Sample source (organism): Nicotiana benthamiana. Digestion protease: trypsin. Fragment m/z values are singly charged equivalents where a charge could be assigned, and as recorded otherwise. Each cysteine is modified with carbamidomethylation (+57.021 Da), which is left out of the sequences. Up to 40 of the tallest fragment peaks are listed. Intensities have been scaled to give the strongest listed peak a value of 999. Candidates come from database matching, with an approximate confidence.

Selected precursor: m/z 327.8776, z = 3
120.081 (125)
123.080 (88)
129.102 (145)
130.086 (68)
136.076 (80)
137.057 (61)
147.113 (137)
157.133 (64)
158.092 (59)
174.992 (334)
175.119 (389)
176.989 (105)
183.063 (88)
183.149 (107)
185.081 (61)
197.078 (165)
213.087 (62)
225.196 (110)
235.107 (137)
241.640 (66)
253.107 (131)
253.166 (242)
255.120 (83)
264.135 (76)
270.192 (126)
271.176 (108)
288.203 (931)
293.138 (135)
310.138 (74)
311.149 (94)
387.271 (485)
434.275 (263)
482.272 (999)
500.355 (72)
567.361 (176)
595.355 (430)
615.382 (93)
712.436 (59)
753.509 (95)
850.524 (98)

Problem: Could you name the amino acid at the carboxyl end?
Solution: R, arginine.

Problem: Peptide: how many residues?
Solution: Number of residues: 8.

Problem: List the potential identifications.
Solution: IRPDLVLR [near certain, 99%]

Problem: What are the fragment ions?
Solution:
| m/z | ion |
|---|---|
| 158.092 | y1-NH3 |
| 175.119 | y1 |
| 213.087 | internal-PD |
| 241.640 | b4^2 |
| 253.166 | b2-NH3 |
| 270.192 | b2 |
| 271.176 | y2-NH3 |
| 288.203 | y2 |
| 387.271 | y3 |
| 482.272 | b4 |
| 500.355 | y4 |
| 567.361 | a5 |
| 595.355 | b5 |
| 615.382 | y5 |
| 712.436 | y6 |
| 850.524 | y7-H2O |